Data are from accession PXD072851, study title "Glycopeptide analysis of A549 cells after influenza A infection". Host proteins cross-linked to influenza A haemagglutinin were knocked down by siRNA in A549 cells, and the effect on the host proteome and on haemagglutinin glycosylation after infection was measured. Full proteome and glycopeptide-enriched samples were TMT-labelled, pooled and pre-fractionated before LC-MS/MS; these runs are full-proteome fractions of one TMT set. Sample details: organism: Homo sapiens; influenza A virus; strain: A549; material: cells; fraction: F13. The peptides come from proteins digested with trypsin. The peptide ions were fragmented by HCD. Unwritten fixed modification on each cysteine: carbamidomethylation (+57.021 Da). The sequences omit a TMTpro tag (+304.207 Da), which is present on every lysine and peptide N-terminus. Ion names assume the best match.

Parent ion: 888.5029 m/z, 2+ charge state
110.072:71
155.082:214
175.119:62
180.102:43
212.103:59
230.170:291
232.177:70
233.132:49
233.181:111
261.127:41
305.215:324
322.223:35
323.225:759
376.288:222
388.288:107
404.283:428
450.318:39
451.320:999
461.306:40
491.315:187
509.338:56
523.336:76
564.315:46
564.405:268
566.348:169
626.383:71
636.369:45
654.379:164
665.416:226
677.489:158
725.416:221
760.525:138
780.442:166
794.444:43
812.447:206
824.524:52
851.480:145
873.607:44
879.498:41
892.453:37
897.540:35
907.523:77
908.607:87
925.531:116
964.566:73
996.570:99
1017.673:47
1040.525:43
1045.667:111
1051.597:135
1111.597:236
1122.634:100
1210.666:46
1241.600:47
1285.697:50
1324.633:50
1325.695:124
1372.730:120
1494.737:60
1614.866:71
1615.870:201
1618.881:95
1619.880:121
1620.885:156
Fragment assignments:
y1	451.320
y2	566.348
y3	665.416
y4	780.442
y5	851.480
y6	964.566
y7	1051.597
y8	1122.634
y9	1285.697
y10	1372.730
b1	404.283
b2	491.315
b3	654.379
b4	725.416
b5	812.447
b6	925.531
b7	996.570
b8	1111.597
b9	1210.666
b10	1325.695
b3-H2O	636.369
b5-H2O	794.444
b6-H2O	907.523
a1	376.288
a3	626.383
a6	897.540
parent-H2O²⁺	879.498
tag ion	305.215
Assignment: VSYASLADVDK (99%)
Modified residues: only the fixed ones | Error: -2.8 ppm | Backbone bonds with an ion: 10 of 10 | Source protein: Mitochondrial 10-formyltetrahydrofolate dehydrogenase (ALDH1L2, Q3SY69) | Residues: 474-484 | Protein's organism: Homo sapiens | Neutral mass: 1774.991 Da